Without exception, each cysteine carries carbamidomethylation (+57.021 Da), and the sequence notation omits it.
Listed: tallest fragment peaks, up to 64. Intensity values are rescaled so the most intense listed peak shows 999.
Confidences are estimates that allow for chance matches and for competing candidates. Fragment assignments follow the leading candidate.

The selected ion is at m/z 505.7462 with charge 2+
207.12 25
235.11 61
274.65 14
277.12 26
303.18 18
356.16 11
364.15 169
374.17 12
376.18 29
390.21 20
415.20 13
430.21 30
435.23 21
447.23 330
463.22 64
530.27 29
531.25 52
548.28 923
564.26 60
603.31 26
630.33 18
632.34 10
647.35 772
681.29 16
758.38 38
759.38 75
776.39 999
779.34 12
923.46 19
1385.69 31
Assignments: y2 +QR 303.18; y3 +S 390.21; y4 +G 447.23; y5 +T 548.28; y5²⁺ 274.65; y6 +V 647.35; y7 +E 776.39; y8 +F 923.46; b2 +SF 235.11; b3 +E 364.15; b4 +V 463.22; b5 +T 564.26; y4-NH3 430.21; y5-H2O 530.27; y5-NH3 531.25; y6-NH3 630.33; y7-H2O 758.38; a2 207.12; a4 435.23; int(FE) 277.12; int(TGSQ) 374.17; int(FEV) 376.18
Candidate: SFEVTGSQR [confident]
Modified residues: none; Formula: C42H67N13O16; Theoretical neutral mass: 1009.4829 Da; Matched intensity: 95%; Backbone bonds with an ion: 7 of 8; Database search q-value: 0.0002; Protein's organism: Mus musculus; Neutral mass: 1009.478 Da; Stretches of unproven order: Q8-R9

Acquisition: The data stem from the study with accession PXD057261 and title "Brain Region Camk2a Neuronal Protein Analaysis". Species: Mus musculus. Sample conditions: extract: BONCAT-labelled protein enrichment (DBCO beads). The proteins underwent trypsin digestion. Instrument used: timsTOF Pro.